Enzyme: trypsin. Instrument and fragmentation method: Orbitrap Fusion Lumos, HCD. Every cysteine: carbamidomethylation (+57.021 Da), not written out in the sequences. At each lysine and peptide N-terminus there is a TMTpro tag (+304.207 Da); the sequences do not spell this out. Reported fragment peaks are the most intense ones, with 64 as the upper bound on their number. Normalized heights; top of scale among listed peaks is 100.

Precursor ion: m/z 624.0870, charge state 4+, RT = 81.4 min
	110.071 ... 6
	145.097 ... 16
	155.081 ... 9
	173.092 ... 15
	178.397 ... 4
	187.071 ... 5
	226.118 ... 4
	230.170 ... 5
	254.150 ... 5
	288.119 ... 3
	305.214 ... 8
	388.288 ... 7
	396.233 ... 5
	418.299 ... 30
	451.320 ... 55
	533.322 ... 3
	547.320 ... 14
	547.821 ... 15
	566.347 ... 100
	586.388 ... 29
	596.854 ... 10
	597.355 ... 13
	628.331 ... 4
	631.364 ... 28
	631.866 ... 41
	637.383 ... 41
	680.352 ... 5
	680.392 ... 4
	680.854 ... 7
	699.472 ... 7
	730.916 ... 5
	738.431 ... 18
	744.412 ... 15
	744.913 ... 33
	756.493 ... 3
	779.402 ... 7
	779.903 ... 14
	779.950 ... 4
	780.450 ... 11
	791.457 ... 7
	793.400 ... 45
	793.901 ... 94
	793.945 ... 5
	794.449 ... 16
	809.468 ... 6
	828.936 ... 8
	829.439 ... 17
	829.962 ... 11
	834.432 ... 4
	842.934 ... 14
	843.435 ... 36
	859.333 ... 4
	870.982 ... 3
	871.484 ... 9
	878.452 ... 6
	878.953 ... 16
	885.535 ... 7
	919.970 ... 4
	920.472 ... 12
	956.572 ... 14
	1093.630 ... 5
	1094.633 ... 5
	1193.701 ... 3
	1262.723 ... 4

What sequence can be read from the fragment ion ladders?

The precursor ion (m/z 624.0870, charge 4+) has a neutral mass of 2492.319 Da.

Reading from the C-terminal end, the y series starts at water plus a proton (19.018):
y1 451.320: +432.302 = K(+304.21)
y2 566.347: +115.027 = D
y3 637.383: +71.036 = A
y4 738.431: +101.048 = T
y5 809.468: +71.037 = A
Last y ion to whole peptide (MH+): 1683.86 = a stretch that the mass alone does not identify

b series, N-terminal end first, starting from the mass of a proton (1.007):
b1 418.299: +417.292 = L/I with the terminal +304.21
b3 586.388: +168.089 = possibly A + P (order not shown)
b4 699.472: +113.084 = L/I
b5 756.493: +57.021 = G
b6 885.535: +129.042 = E
b7 956.572: +71.037 = A
b8 1093.630: +137.058 = H

The complement of y 809.468 lies 591.24 from b 1093.630: a stretch that the mass alone does not identify

Partial sequence: L[168.089 Da]LGEAH[591.24 Da]ATADK. Any L could be I.

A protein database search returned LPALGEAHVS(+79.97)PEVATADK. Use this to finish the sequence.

168.089 = PA (calculated 168.090)
591.24 = VS(+79.97)PEV (calculated 591.231)
Calculated mass 2492.317 Da; observed 2492.319 Da.

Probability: 99%
Annotated peaks:
110.071,immonium H
145.097,internal AT-CO
155.081,internal AT-H2O
173.092,internal AT
187.071,internal GE
288.119,internal TAD
305.214,whole tag
396.233,y5-H2O++
418.299,b1
451.320,y1
547.320,b8++
547.821,b8++ isotope
566.347,y2
586.388,b3
596.854,b9++
597.355,b9++ isotope
631.364,b10-H3PO4++
631.866,b10-H3PO4++ isotope
637.383,y3
680.352,b10++
680.854,b10++ isotope
699.472,b4
738.431,y4
744.412,b12-H3PO4++
756.493,b5
791.457,y5-H2O
793.400,b12++
793.945,b13-H3PO4++
809.468,y5
842.934,b13++
878.452,b14++
885.535,b6
919.970,b15-H2O++
956.572,b7
1093.630,b8
1094.633,b8 isotope